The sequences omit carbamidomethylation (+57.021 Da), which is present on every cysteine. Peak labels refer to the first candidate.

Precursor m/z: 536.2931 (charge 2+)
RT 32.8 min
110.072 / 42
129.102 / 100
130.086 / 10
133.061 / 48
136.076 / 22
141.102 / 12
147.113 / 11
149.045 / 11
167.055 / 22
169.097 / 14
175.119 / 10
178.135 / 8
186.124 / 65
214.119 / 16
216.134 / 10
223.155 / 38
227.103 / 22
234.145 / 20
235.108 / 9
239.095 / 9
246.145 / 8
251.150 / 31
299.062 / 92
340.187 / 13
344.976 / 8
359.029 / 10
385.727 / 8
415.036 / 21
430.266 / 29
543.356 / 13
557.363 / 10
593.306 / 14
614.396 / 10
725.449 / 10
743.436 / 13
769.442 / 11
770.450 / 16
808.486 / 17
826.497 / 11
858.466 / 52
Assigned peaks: 175.119 y1, 543.356 y5, 614.396 y6, 743.436 y7, 858.466 y8, 214.119 b2, 186.124 a2
Proposed sequence: NVDEAVVGLR
Confidence: 0.99
Not ruled out: none close
Modified residues: none | Matched intensity: 20% | Species: Oryza sativa

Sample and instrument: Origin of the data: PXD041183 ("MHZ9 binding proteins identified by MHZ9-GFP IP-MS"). The sample originates from Oryza sativa. The study identifies proteins that bind the rice protein MHZ9 by immunoprecipitation and mass spectrometry. Ethylene-treated etiolated seedlings expressing GFP-MHZ9 were to be compared with wild-type seedlings as negative control. The sample: material: etiolated seedlings; treatment: ethylene; dose: 10 μL/L; time: 8 h ethylene, 2-day-old seedlings; extract: GFP-Trap immunoprecipitation. Enzyme used for proteolysis: trypsin. Data acquired on Q Exactive.